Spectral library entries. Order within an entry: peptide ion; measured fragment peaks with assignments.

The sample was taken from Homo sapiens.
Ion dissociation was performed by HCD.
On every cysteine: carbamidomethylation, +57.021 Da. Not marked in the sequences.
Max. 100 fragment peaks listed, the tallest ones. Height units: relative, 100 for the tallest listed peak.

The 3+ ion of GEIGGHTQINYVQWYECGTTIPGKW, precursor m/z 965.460
1875.865 (3) = b16
1747.816 (4)
1746.804 (2) = b15
1669.858 (2)
1583.765 (7) = b14
1498.696 (2)
1420.739 (2)
1398.682 (14)
1397.691 (13) = b13
1380.663 (2) = b13-NH3
1311.614 (7) = y11
1269.627 (18) = b12
1241.627 (2) = a12
1170.561 (14) = b11
1152.539 (2) = b11-H2O
1148.538 (6) = y10
1139.530 (2)
1117.512 (2)
1019.506 (2) = y9
1008.479 (6)
1007.489 (13) = b10
922.431 (2)
915.449 (2)
898.434 (3)
893.451 (13) = b9
807.331 (2)
792.383 (2) = b14^2+
789.322 (2)
780.360 (3) = b8
741.351 (1)
718.700 (1)
711.366 (1)
708.351 (2)
699.352 (3) = b13^2+
676.243 (2)
652.312 (2) = b7
644.273 (1)
600.356 (5) = y5
585.783 (2) = b11^2+
551.255 (2) = b6
504.243 (2) = b10^2+
495.161 (1)
487.267 (100) = y4
479.193 (2) = int(WYE)
470.244 (2) = y4-NH3
469.255 (5) = y4-H2O
430.138 (2)
402.144 (2)
391.204 (2)
390.214 (7) = y3
384.135 (5)
366.139 (2)
333.192 (13) = y2
322.155 (2)
319.109 (1) = int(CGT)
315.145 (2) = int(QW)
301.187 (3)
293.115 (3) = int(YE)
287.147 (2)
283.176 (45) = int(PGK)
272.069 (1)
250.120 (2)
228.134 (3) = int(IN)
226.117 (2)
224.103 (2)
219.114 (1)
212.374 (1)
205.097 (1) = y1
204.087 (18)
ID confidence: 99%

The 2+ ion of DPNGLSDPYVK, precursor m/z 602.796
1178.984 (3)
1145.747 (3)
993.514 (13)
992.499 (26) = y9
975.474 (5) = y9-NH3
942.396 (2)
878.462 (43) = y8
878.312 (4)
874.433 (3)
829.353 (3)
821.437 (12) = y7
743.352 (5)
708.355 (56) = y6
699.294 (9) = b7
682.269 (8) = b7-NH3
628.316 (3)
621.324 (11) = y5
594.286 (17) = p-NH3^2+
584.258 (4)
578.125 (4)
572.247 (4)
562.251 (3)
549.231 (4)
545.281 (7) = y10^2+
536.771 (2) = y10-NH3^2+
507.974 (2)
506.298 (100) = y4
497.229 (16) = b5
496.995 (3)
480.207 (4) = b5-NH3
479.235 (4)
473.290 (11)
469.240 (12) = a5
463.182 (4) = int(SDPY)
452.215 (2)
409.240 (2) = y3
384.151 (24) = b4
367.127 (3) = b4-NH3
366.140 (4) = b4-H2O
360.191 (11) = int(PYV)
354.213 (3)
337.186 (9)
333.128 (2)
327.129 (3) = b3
309.118 (4) = b3-H2O
299.001 (2)
292.091 (2)
292.009 (2)
285.155 (4) = int(NGL)
284.172 (5)
274.186 (2)
272.171 (12)
269.123 (2) = int(PNG)
261.123 (10) = int(PY)
246.182 (17) = y2
233.130 (3) = int(PY-CO)
228.172 (2) = y2-H2O
227.589 (2)
221.078 (2)
217.081 (2)
213.087 (16) = b2
212.102 (9) = int(PN)
195.076 (3) = b2-H2O
189.086 (2)
185.164 (1)
185.092 (25) = a2
175.119 (7)
173.127 (3)
172.071 (8) = int(NG)
167.081 (3)
154.818 (1)
147.113 (25) = y1
141.103 (1)
136.076 (5) = imm Y
130.086 (8) = y1-NH3
129.102 (12) = y1-H2O
129.024 (1)
120.081 (2)
110.071 (3)
ID confidence: 99%

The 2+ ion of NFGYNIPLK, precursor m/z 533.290
961.515 (16)
951.511 (2)
864.517 (4)
804.460 (53) = y7
766.421 (4)
747.437 (12) = y6
733.721 (2)
733.606 (2)
706.356 (1)
694.409 (9)
675.277 (2)
624.401 (5)
622.314 (1)
605.268 (4)
584.378 (10) = y5
580.341 (5)
562.190 (5)
525.336 (2)
516.264 (5)
492.186 (5)
482.200 (2) = b4
481.262 (10)
470.333 (7) = y4
448.219 (4) = int(GYNI)
424.291 (1)
420.224 (6)
418.261 (1)
378.145 (2)
357.249 (100) = y3
356.180 (4)
350.150 (1)
339.240 (5) = y3-H2O
338.171 (7)
335.134 (21) = int(GYN)
319.140 (5) = b3
302.114 (2) = b3-NH3
285.088 (2)
278.113 (2) = int(YN)
272.068 (1)
262.119 (19) = b2
260.197 (8) = y2
254.149 (2)
245.092 (7) = b2-NH3
244.230 (2)
243.076 (7)
242.077 (5)
239.113 (5)
234.123 (96) = a2
229.155 (2)
228.133 (4) = int(NI)
227.139 (5)
221.092 (4) = int(GY)
217.098 (27)
217.079 (2)
215.081 (6)
211.144 (10) = int(IP)
209.129 (7)
205.096 (2) = int(FG)
203.066 (2)
201.123 (2)
200.139 (5) = int(NI-CO)
199.144 (5)
195.088 (2)
193.098 (2) = int(GY-CO)
189.102 (2)
187.144 (4)
185.055 (2)
183.149 (8) = int(IP-CO)
181.138 (5)
178.064 (2)
175.087 (14)
175.071 (5)
173.128 (2)
171.112 (3)
171.078 (3)
167.081 (2)
159.091 (6)
153.132 (4)
147.113 (28) = y1
143.118 (4)
136.076 (24) = imm Y
135.122 (6)
133.043 (1)
130.086 (12) = y1-NH3
130.065 (14)
129.102 (14) = y1-H2O
129.066 (2)
120.081 (91) = imm F
110.072 (17)
104.053 (5)
102.055 (5)
101.071 (10)
89.098 (5)
88.040 (38)
87.056 (22) = a1
86.097 (77) = imm L/I
84.081 (7) = imm K-NH3
84.045 (10)
74.079 (5)
74.060 (2)
ID confidence: 99%